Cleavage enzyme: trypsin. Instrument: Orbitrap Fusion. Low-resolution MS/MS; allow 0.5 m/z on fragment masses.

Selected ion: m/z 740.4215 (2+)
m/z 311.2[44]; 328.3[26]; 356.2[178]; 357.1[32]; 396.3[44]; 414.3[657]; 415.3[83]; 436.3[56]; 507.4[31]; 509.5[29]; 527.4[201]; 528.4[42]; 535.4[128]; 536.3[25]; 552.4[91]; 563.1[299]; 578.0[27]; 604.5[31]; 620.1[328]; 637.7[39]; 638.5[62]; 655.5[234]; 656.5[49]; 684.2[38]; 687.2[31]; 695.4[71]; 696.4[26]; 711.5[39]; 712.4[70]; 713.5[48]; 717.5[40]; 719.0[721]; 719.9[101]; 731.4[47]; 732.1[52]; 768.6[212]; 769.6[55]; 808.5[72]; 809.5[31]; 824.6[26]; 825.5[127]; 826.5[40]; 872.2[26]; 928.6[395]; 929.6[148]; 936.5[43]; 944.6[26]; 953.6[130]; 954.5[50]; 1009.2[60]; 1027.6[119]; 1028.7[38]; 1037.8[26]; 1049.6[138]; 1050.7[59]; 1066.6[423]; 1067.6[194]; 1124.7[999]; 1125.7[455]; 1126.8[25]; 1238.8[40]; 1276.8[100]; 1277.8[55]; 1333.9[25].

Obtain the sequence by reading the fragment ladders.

Charge 2+ and m/z 740.4215 put the neutral mass of the precursor at 1478.828 Da.

y series read C-terminus first; origin at water plus a proton (19.018):
y? 414.3: +395.3 = an unresolved gap
y? 527.4: +113.1 = L/I
y? 655.5: +128.1 = K/Q
y? 768.6: +113.1 = L/I
y? 928.6: +160.0 = C(+57.02)
y? 1027.6: +99.0 = V
y? 1124.7: +97.1 = P
y? 1238.8: +114.1 = N
What is left from the last y ion to MH+: 241.0 = perhaps K/Q + L/I (order unknown)

The b ladder begins at 1.007 (a proton) and is read from the N-terminus:
b? 356.2: +355.2 = an unresolved gap
b? 552.4: +196.2 = perhaps P + V (order unknown)
b? 712.4: +160.0 = C(+57.02)
b? 825.5: +113.1 = L/I
b? 953.6: +128.1 = K/Q
b? 1066.6: +113.0 = L/I
b? 1276.8: +210.2 = perhaps L/I + P (order unknown)
b? 1333.9: +57.1 = G
Last b ion to whole peptide (MH+, less water): 127.9 = K/Q

What the steps support is <241.0>NPVC[+57.0215]L(K/Q)L<210.2>G(K/Q); they leave the rest open. Mass does not tell L from I, so L stands for either.

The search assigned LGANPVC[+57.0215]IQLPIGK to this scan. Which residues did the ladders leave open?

LGA weighs 241.143, for the gap of 241.0.
PI weighs 210.137, for the gap of 210.2.
The peptide's calculated mass is 1478.828 Da.

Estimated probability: 99%
Explained peaks: y10 (1124.7), y4 (414.3), y10 M+1 (1125.7), b10 (1066.6), y8 (928.6), y11^2 (620.1), y10^2 (563.1), y6 (655.5), y7 (768.6), y5 (527.4), b10 M+1 (1067.6), b4 (356.2), y8 M+1 (929.6), b10-NH3 (1049.6), b9 (953.6), b6-NH3 (535.4), b8 (825.5), y9 (1027.6), b12 (1276.8), b6 (552.4), y4 M+1 (415.3), b8-NH3 (808.5), b7-NH3 (695.4), b7 (712.4), y6-NH3 (638.5), b10-NH3 M+1 (1050.7), b5-NH3 (436.3), b12 M+1 (1277.8), y7 M+1 (769.6), b9 M+1 (954.5), y6 M+1 (656.5), y4-H2O (396.3), b9-NH3 (936.5), y5 M+1 (528.4), y11 (1238.8), b8 M+1 (826.5), y9 M+1 (1028.7), b4 M+1 (357.1), b8-NH3 M+1 (809.5), y5-H2O (509.5), a4 (328.3), b7-NH3 M+1 (696.4), b13 (1333.9), b6-NH3 M+1 (536.3)